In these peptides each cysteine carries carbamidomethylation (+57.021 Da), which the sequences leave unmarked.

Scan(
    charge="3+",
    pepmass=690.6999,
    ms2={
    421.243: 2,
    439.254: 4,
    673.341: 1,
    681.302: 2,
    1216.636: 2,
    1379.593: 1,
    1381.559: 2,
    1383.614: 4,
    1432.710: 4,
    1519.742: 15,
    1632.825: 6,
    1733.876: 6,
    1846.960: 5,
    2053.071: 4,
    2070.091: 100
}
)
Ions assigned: none
Putative peptide: unidentified

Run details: Material from Homo sapiens was analysed. Recorded for this sample: strain: Caco-2; material: cells. Digestion protease: trypsin. Instrument: Q Exactive. The peak lists were processed by MaxQuant, which moves fragments of known charge to their 1+ m/z.